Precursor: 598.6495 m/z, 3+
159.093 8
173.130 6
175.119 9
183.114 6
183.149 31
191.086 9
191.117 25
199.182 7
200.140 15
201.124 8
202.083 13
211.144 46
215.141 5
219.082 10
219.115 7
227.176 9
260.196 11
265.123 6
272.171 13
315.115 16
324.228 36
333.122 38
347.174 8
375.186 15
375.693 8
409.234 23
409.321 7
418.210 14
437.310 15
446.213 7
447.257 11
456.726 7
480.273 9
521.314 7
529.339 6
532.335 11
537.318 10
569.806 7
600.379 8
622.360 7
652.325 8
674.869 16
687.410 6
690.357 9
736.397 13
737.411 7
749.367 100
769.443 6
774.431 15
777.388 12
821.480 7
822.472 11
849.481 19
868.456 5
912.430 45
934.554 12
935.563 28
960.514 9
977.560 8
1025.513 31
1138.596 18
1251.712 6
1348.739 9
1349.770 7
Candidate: MSNIPLLLYPQDHPR
P(correct): 0.99
Mods: none
Chemical formula: C81H128N22O22S
Calculated monoisotopic mass: 1792.9294 Da
Explained intensity: 61%
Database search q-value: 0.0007
Source protein: Prosaposin (Psap, Q61207)
Residues: 171-185
Order not fixed by the main ion series: M1-S2, P5-L6, Q11-D12
What each peak is:
159.093 8 none
173.130 6 none
175.119 9 y1
183.114 6 none
183.149 31 int. IP-CO
191.086 9 a2
191.117 25 none
199.182 7 int. LL-CO
200.140 15 none
201.124 8 none
202.083 13 int. SN
211.144 46 int. IP
215.141 5 none
219.082 10 b2
219.115 7 none
227.176 9 int. LL
260.196 11 none
265.123 6 none
272.171 13 y2
315.115 16 b3-H2O
324.228 36 int. IPL
333.122 38 b3
347.174 8 none
375.186 15 y6^2+
375.693 8 none
409.234 23 y3
409.321 7 none
418.210 14 a4
437.310 15 int. IPLL
446.213 7 b4
447.257 11 none
456.726 7 y7^2+
480.273 9 none
521.314 7 none
529.339 6 none
532.335 11 none
537.318 10 none
569.806 7 y9^2+
600.379 8 int. PLLLY
622.360 7 none
652.325 8 y5
674.869 16 y11^2+
687.410 6 none
690.357 9 none
736.397 13 none
737.411 7 none
749.367 100 y6
769.443 6 none
774.431 15 none
777.388 12 none
821.480 7 none
822.472 11 none
849.481 19 none
868.456 5 none
912.430 45 y7
934.554 12 none
935.563 28 none
960.514 9 none
977.560 8 none
1025.513 31 y8
1138.596 18 y9
1251.712 6 none
1348.739 9 y11
1349.770 7 none

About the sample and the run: Taxonomy: Mus musculus. The study asks how small extracellular vesicles (exosomes) secreted by C2C12 muscle cells differ between cell states: proliferating myoblasts, quiescent (G0) myoblasts and differentiated myotubes. Exosomes were purified by ultracentrifugation and profiled by LC-MS/MS proteomics. The sample: strain: C2C12A2 myoblast subclone; material: small extracellular vesicles (exosomes) from culture supernatant; extract: ultracentrifugation exosome pellet, SDS-PAGE in-gel trypsin digest. Digestion enzyme: trypsin. Setup: Orbitrap Exploris 240, HCD.